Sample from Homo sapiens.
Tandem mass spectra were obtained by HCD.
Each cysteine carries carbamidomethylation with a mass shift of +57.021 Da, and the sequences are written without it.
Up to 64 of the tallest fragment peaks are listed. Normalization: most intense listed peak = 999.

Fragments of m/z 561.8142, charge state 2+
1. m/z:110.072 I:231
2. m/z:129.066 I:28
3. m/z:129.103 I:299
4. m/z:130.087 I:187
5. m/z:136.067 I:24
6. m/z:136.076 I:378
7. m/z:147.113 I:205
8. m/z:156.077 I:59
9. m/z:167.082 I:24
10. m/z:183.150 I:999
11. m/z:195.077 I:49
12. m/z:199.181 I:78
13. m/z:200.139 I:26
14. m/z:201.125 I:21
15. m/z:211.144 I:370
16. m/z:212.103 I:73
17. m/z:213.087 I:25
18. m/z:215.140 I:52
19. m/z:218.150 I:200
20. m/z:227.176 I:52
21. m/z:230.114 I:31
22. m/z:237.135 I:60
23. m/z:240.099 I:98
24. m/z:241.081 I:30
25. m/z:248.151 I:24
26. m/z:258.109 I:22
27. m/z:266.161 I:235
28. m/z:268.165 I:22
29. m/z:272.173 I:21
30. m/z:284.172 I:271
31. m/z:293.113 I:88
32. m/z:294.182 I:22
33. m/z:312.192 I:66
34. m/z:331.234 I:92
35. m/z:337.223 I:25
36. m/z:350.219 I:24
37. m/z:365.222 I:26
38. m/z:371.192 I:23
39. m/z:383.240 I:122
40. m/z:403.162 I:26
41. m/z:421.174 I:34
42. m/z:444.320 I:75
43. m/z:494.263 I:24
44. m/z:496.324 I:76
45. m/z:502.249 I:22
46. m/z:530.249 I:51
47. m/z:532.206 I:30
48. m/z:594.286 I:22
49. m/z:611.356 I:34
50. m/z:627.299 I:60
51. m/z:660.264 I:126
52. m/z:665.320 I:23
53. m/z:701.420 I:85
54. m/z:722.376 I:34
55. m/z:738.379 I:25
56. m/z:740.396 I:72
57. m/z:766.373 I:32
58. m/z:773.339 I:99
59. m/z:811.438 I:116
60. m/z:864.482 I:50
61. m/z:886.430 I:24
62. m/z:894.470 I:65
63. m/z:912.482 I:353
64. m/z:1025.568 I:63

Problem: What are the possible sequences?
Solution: PLTAEDIVHK [secure]

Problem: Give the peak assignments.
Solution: 110.072 = Imm-H, 129.103 = y1-H2O, 130.087 = y1-NH3, 147.113 = y1, 183.150 = a2, 211.144 = b2, 215.140 = internal-LT, 237.135 = internal-VH, 266.161 = y2-H2O, 284.172 = y2, 294.182 = b3-H2O, 312.192 = b3, 350.219 = internal-IVH, 365.222 = b4-H2O, 383.240 = y3, 494.263 = b5-H2O, 496.324 = y4, 611.356 = y5, 627.299 = b6, 722.376 = b7-H2O, 811.438 = y7, 894.470 = y8-H2O, 912.482 = y8, 1025.568 = y9

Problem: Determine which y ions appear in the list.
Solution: y1, y2, y3, y4, y5, y7, y8 and y9.

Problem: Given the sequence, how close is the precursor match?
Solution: The theoretical value, m/z 561.8113, yields a relative error of +5.1 ppm.

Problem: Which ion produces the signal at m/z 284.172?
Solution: The identity of the m/z 284.172 peak is y2: the last 2 residues (HK), charge 1+.

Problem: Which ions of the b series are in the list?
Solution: b2, b3 and b6.